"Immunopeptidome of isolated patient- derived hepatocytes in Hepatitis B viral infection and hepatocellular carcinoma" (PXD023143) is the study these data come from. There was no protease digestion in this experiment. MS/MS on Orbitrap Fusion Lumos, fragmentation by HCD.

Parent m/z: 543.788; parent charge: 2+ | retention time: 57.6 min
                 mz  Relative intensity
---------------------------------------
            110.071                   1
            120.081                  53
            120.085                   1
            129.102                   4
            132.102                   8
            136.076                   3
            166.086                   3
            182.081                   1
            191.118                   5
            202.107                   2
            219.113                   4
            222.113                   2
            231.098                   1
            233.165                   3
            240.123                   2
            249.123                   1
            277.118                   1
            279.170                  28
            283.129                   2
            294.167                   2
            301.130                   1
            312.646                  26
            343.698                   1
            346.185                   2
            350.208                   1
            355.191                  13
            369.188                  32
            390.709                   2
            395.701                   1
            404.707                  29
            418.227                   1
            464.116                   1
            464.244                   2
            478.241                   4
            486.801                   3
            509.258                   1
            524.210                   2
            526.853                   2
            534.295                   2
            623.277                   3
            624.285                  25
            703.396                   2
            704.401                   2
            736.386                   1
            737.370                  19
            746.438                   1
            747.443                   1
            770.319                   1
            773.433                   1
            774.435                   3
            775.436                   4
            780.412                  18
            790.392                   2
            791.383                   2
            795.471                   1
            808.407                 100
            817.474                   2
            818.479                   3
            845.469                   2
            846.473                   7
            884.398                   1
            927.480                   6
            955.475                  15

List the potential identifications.
* RHSQDLAFL | very high, 99%

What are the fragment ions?
808.407 [b(7)]; 120.081 [immonium F]; 369.188 [b(6)++]; 404.707 [b(7)++]; 279.170 [y(2)]; 312.646 [b(5)++]; 624.285 [b(5)]; 737.370 [b(6)]; 780.412 [a(7)]; 955.475 [b(8)]; 132.102 [y(1)]; 927.480 [a(8)]; 191.118 [int AF-CO]; 478.241 [b(8)++]; 219.113 [int AF]; 791.383 [b(7)-NH3]; 790.392 [b(7)-H2O]; 294.167 [b(2)]; 110.071 [immonium H]; 509.258 [b(4)]; 395.701 [b(7)-H2O++]; 350.208 [y(3)]

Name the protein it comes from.
Fatty acid synthase (FASN, P49327), residues 443 to 451.

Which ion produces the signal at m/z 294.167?
m/z 294.167 is labelled b(2), which refers to the first 2 residues (RH), charge 1+.

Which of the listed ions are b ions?
b2, b4, b5, b6, b7 and b8.